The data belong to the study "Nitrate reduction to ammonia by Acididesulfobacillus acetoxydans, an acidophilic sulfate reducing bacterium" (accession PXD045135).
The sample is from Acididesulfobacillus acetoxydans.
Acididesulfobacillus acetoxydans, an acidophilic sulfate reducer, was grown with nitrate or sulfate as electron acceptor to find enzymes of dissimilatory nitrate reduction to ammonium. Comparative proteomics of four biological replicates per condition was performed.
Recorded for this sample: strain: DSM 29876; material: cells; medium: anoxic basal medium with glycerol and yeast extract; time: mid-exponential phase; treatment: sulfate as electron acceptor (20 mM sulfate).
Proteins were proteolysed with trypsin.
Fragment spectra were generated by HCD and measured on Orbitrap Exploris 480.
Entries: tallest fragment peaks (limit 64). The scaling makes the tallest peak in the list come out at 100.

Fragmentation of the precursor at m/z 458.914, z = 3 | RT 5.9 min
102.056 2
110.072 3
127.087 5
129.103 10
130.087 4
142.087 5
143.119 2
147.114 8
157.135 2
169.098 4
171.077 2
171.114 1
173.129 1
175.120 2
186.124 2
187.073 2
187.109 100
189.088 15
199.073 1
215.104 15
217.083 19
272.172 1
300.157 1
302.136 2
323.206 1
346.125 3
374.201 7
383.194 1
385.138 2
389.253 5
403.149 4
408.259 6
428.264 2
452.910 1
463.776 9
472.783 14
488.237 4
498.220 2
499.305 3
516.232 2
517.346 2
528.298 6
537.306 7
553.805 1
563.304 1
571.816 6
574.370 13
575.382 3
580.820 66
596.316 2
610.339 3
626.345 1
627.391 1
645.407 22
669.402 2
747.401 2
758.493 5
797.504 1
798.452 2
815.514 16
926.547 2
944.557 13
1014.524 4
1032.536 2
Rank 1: DVSEEGLAGKGGKK - 99%
Mods: none | Molecular formula: C57H99N17O22 | Calculated mass: 1373.7151 Da | Matched intensity: 84% | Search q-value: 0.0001 | Protein match: CRISPR associated protein Cas6 (DEACI_0128, A0A8S0W543) | Order not shown by the fragments: D1-V2, G11-K13
Annotated peaks:
102.056 → imm E
129.103 → y1-H2O
130.087 → y1-NH3
143.119 → int(GL-CO)
147.114 → y1
171.114 → int(GL)
186.124 → int(GK)
187.073 → int(EG)
187.109 → a2
189.088 → int(SE-CO)
199.073 → int(SE-H2O)
215.104 → b2
217.083 → int(SE)
300.157 → int(EGL)
302.136 → b3
323.206 → y7++
346.125 → int(SEE)
389.253 → y4
403.149 → int(SEEG)
408.259 → y9++
452.910 → prec-H2O+++
463.776 → y10-H2O++
472.783 → y10++
517.346 → y5
528.298 → y11-H2O++
537.306 → y11++
571.816 → y12-H2O++
574.370 → y6
580.820 → y12++
645.407 → y7
758.493 → y8
815.514 → y9
926.547 → y10-H2O
944.557 → y10